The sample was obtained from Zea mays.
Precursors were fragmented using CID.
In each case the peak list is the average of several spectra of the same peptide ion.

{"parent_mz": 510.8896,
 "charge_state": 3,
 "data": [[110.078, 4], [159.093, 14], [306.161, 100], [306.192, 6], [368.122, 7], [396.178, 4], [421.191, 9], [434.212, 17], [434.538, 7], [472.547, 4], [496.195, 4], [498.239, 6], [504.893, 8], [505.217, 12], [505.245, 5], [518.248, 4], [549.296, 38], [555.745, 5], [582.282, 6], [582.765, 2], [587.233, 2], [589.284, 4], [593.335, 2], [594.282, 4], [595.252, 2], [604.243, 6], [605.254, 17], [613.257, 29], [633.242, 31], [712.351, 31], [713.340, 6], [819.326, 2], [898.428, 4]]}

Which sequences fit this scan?
DDHQHWYKDMR, 99%

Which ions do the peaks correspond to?
306.161 [y2], 712.351 [y5], 633.242 [b5], 613.257 [b9^2], 605.254 [a5], 434.212 [y9^3], 159.093 [immonium W], 505.217 [p-17^3], 421.191 [y3], 504.893 [p-18^3], 368.122 [b3], 582.282 [y8^2], 604.243 [b9-18^2], 555.745 [b8^2], 472.547 [y10^3], 518.248 [y7^2], 898.428 [y6], 819.326 [b6]